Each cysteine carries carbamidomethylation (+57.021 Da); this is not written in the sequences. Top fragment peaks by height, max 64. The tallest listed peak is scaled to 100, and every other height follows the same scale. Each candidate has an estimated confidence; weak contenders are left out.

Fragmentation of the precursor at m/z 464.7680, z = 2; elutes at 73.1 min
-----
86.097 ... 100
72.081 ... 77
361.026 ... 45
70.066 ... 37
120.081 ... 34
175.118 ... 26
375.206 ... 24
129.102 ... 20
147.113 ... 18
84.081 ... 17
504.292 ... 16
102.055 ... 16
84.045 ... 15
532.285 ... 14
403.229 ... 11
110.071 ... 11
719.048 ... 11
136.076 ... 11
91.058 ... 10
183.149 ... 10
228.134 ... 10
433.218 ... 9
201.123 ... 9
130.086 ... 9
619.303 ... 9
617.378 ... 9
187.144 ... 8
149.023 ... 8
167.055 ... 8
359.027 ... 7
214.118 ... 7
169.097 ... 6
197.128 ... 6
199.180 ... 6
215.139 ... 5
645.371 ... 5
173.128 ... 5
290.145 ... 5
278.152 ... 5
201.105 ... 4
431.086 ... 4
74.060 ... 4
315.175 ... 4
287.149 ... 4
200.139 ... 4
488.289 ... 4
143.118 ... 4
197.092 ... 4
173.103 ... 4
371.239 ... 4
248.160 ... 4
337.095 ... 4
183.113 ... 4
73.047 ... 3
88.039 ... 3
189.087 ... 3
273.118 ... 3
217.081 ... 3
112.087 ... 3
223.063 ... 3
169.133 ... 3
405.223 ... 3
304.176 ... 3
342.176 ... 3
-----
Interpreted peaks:
ion	m/z
y1	147.113
y2	278.152
y3	375.206
y4	488.289
b2	214.118
y1-H2O	129.102
y1-NH3	130.086
b2-NH3	197.092
internal NLN	342.176
immonium P	70.066
immonium V	72.081
immonium K-NH3	84.081
immonium L/I	86.097
First choice: VNLNLPMK
Conf.: secure
Modified residues: none
Chemical formula: C41H73N11O11S
Intensity explained: 43%
Observed mass: 927.521 Da
Order not shown by the fragments: V1-N2, L3-N4

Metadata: The sample analysed here came from Schistosoma mansoni. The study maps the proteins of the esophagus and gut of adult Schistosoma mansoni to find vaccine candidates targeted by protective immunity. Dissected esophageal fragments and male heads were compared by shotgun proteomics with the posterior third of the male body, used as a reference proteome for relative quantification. Sample details: material: male head; time: adult, 45 days after mouse infection; sex: male. Digestion of the proteins employed trypsin.